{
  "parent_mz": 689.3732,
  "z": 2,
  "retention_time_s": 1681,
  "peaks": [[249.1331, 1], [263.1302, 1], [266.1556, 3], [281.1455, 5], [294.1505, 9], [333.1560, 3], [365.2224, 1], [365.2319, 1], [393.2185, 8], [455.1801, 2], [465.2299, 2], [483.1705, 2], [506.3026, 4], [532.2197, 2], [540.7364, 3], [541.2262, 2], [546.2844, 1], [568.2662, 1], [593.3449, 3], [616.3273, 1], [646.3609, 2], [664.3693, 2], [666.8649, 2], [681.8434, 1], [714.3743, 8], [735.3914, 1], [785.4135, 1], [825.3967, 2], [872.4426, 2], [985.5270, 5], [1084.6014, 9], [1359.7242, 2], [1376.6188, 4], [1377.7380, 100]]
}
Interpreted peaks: 266.16 -> a2; 294.15 -> b2; 365.23 -> a3; 393.22 -> b3; 506.30 -> b4; 546.28 -> y5; 568.27 -> internal PAGNDL; 593.34 -> b5; 616.33 -> b12++; 646.36 -> b6-H2O; 664.37 -> b6; 714.37 -> y7; 785.41 -> y8; 872.44 -> y9; 985.53 -> y10; 1084.60 -> y11; 1377.74 -> prec
Likeliest peptide: (cam)-HVVISAPAGNDLK (prob. 55%) / H(cam)VVISAPAGNDLK (prob. 15%)

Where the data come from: Proteins were cut into peptides with trypsin.